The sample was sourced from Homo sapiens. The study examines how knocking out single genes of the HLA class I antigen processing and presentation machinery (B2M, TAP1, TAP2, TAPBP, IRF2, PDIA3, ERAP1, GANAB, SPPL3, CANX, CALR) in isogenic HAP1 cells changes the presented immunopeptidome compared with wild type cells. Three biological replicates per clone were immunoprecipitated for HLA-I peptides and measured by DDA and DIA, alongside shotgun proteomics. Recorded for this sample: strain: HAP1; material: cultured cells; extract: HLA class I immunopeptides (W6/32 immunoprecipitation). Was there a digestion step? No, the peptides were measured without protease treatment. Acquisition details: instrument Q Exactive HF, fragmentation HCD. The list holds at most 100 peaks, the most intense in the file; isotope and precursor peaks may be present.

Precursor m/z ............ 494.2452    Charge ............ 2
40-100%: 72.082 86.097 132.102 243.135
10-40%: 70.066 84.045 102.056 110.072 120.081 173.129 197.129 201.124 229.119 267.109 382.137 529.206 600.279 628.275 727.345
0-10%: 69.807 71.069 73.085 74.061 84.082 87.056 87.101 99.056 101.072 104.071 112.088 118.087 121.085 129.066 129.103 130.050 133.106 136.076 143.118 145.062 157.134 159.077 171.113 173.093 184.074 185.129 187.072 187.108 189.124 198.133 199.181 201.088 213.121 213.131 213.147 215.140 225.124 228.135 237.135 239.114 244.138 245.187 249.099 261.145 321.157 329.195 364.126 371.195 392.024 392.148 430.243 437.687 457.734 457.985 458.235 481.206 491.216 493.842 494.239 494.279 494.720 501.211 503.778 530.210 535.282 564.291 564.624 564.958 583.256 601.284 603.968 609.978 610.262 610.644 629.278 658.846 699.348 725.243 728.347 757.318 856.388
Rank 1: HEDFVVEL
Assignment confidence: almost certain
Molecular formula: C45H66N10O15
Theoretical neutral mass: 986.4709 Da
Precursor error: +5.0 ppm
Share of listed intensity explained: 72%
Protein match: Transcription termination factor 2 (TTF2, Q9UNY4)
Residues: 53-60
Marked peaks:
86.097,L/I immonium
72.082,V immonium
132.102,y1+
243.135,y2-H2O+
628.275,b5+
102.056,E immonium
110.072,H immonium
529.206,b4+
84.045,E-H2O immonium
267.109,b2+
120.081,F immonium
600.279,a5+
201.124,int VE-CO
229.119,int VE
727.345,b6+
382.137,b3+
629.278,b5+ isotope
501.211,a4+
364.126,b3-H2O+
261.145,y2+
699.348,a6+
249.099,b2-H2O+
87.101,L/I immonium isotope
73.085,V immonium isotope
239.114,a2+
728.347,b6+ isotope
244.138,y2-H2O+ isotope
530.210,b4+ isotope
610.262,b5-H2O+
392.148,int EDF
856.388,b7+
491.216,int EDFV
601.284,a5+ isotope
133.106,y1+ isotope
121.085,F immonium isotope